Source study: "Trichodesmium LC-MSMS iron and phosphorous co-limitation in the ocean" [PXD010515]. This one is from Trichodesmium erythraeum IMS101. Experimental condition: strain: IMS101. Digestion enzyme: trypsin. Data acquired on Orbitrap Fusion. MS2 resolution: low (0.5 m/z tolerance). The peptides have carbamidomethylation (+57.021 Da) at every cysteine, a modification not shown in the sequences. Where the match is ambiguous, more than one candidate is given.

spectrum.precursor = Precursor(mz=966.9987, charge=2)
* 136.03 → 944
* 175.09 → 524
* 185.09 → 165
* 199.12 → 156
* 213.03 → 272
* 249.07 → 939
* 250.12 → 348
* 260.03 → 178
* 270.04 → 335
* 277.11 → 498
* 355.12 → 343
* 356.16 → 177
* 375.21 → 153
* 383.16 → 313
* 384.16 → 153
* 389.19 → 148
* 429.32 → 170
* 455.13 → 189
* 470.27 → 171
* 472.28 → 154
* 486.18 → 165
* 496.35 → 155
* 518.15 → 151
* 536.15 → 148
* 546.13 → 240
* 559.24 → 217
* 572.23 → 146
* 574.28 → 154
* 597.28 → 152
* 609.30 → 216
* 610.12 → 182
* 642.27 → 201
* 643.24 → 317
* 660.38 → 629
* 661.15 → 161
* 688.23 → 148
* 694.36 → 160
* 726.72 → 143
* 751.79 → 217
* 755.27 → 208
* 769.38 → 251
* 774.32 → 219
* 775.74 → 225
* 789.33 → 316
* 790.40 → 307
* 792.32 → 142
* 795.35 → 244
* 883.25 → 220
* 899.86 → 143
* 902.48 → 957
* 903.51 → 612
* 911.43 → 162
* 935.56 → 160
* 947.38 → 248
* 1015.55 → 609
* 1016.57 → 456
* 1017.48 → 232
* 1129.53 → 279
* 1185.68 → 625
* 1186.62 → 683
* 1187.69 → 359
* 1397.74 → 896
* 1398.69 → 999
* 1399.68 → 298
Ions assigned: 175.09 y1, 389.19 y3, 559.24 y5, 660.38 y6, 789.33 y7, 902.48 y8, 1015.55 y9, 1185.68 y11, 1397.74 y13, 277.11 b2, 536.15 b5, 518.15 b5-H2O, 249.07 a2, 903.51 y8 13C, 1016.57 y9 13C
First choice: YISGDPDGLILETGLVDR
Probability correct: 0.99
Modifications: none
Chemical formula: C85H137N21O30
Theoretical neutral mass: 1931.9840 Da
Mass error: -0.6 ppm
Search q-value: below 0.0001
Protein: DUF1092 family protein (Tery_3687, Q10YC6)
Observed mass: 1931.983 Da